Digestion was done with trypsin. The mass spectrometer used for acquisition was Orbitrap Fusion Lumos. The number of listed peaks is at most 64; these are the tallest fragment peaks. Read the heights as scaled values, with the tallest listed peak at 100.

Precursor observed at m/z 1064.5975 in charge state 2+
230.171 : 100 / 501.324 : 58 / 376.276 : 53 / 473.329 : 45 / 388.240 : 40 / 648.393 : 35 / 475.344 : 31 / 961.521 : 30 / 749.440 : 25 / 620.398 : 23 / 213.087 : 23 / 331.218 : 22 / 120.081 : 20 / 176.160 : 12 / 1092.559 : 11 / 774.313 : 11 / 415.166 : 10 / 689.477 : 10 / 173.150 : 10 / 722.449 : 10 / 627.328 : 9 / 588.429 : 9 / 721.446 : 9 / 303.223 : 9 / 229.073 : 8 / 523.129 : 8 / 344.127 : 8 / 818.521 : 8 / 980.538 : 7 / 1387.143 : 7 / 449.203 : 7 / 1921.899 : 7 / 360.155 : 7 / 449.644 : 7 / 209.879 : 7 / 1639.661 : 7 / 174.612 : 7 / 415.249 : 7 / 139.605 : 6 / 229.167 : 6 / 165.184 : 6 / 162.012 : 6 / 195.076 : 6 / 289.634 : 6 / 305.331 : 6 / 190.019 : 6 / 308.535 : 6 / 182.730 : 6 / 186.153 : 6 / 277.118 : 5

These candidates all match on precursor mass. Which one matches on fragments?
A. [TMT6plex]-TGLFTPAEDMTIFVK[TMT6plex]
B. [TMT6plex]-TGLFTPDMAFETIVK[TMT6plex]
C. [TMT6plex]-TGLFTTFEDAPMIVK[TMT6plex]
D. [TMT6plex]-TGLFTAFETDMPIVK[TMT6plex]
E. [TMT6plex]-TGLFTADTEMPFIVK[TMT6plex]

The peptide is [TMT6plex]-TGLFTPDMAFETIVK[TMT6plex] (B). The counts of b and y ions that match are 7 for A, 12 for B, 8 for C, 8 for D and 8 for E.

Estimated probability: 99%
Identified fragments: imm F (120.081); int. PD (213.087); tag ion (230.171); int. FE (277.118); a1 (303.223); b1 (331.218); int. PDM (344.127); y1 (376.276); b2 (388.240); int. PDMA (415.166); int. AFET (449.203); a3 (473.329); y2 (475.344); b3 (501.324); y3 (588.429); a4 (620.398); b4 (648.393); y4 (689.477); a5 (721.446); b5 (749.440); y5 (818.521); b7 (961.521); b8 (1092.559)